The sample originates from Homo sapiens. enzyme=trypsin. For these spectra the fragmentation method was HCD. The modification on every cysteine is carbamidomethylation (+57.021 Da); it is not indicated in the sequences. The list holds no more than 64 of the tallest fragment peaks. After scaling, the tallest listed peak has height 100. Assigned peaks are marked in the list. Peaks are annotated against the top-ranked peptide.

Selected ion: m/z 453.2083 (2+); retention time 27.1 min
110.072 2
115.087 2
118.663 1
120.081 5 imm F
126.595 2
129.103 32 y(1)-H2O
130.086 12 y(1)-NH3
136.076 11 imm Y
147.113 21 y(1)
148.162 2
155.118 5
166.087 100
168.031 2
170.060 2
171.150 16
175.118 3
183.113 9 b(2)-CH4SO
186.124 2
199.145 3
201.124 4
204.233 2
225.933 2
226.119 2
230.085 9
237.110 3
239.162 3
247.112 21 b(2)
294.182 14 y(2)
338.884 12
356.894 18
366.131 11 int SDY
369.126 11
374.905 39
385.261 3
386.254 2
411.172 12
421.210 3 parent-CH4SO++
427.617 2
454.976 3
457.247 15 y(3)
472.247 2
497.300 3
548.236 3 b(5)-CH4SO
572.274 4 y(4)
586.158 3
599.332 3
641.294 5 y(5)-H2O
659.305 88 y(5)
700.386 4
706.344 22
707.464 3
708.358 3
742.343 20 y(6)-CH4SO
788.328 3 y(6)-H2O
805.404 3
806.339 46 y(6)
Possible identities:
1. VM(+15.99)SDYFK 99%
Error: +2.2 ppm
Explained intensity: 51%
Bond coverage: 6 of 6
Taxon: Homo sapiens
Order taken from the database: none